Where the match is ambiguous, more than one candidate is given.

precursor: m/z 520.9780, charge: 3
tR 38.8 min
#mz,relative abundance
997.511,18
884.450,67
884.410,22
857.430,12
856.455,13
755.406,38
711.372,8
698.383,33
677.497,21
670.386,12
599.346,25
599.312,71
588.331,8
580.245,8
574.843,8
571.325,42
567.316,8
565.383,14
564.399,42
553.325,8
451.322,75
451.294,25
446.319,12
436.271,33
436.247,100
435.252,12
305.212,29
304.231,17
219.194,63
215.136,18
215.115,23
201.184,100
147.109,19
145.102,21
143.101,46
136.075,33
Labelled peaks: 451.32 = y1, 564.40 = y2, 677.50 = y3, 436.25 = b1, 599.31 = b2, 698.38 = b3, 755.41 = b4, 884.45 = b5, 997.51 = b6, 571.33 = a2, 670.39 = a3, 856.46 = a5, 136.08 = imm(Y), 305.21 = cleaved tag
Leading candidate: (+304.21)-MYVGELLK(+304.21)
Estimated confidence: 99%
Alternative assignments: nothing close
Modified residues: an iTRAQ 8-plex tag on the N-terminus and an iTRAQ 8-plex tag on K8; Formula: C58[13C]14H121N15[15N]2O18S; Calculated mass: 1559.9207 Da; Explained intensity: 54%; Organism: Thermococcus eurythermalis

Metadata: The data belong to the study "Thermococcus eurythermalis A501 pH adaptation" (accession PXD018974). Sample: Thermococcus eurythermalis. The proteome of the piezophilic hyperthermophilic archaeon Thermococcus eurythermalis A501 was profiled to study cross-stress adaptation. This dataset covers pH adaptation: cells grown at low pH (pH 4) or high pH (pH 9), compared with optimal conditions (85°C, pH 7, 2.3% NaCl), with four replicate cultures per condition quantified by 8-plex iTRAQ. Experimental condition: strain: A501; material: cells; medium: Thermococcales rich medium; time: mid-exponential phase; mixed conditions: pH 4, pH 7 (control), pH 9; genome: CP008887-CP008888. The protease here was trypsin. Instrument of acquisition: TripleTOF 5600.